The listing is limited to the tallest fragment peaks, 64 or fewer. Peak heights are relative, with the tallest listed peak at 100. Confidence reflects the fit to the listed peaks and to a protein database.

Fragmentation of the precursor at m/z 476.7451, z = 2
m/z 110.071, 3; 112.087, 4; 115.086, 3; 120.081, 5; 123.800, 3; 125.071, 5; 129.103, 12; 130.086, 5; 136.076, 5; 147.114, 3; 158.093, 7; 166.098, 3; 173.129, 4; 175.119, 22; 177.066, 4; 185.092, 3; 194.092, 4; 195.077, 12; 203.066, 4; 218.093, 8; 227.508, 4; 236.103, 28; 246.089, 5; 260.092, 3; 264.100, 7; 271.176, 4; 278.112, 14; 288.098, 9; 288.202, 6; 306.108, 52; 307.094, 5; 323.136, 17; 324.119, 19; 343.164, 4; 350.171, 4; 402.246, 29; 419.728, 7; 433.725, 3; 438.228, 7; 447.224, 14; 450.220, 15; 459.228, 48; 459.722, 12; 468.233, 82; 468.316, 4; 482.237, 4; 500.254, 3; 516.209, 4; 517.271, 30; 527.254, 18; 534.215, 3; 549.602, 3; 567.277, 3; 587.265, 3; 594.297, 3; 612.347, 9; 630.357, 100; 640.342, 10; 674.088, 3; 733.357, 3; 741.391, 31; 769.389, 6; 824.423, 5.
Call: NPE[-18.0106]IDNLR
Certainty: fairly confident
Mods: dehydration on E3; Order not fixed by the main ion series: none
Ion assignments: immonium R-NH3 (112.087), y1-NH3 (158.093), y1 (175.119), b2-H2O (194.092), b2-NH3 (195.077), y2-NH3 (271.176), y2 (288.202), b3-NH3 (306.108), b3 (323.136), y3 (402.246), y7(2+) (419.728), parent-NH3(2+) (468.233), y4-NH3 (500.254), y4 (517.271), b5-NH3 (534.215), y5-H2O (612.347), y5 (630.357), y6 (741.391)

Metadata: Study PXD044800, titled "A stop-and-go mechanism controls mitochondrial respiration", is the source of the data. Derived from Saccharomyces cerevisiae. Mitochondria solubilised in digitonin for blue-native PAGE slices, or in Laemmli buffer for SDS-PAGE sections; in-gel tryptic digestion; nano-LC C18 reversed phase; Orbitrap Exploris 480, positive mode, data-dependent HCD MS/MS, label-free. The sample: material: mitochondria. Protein cleavage by trypsin. Spectra from Orbitrap Exploris 480.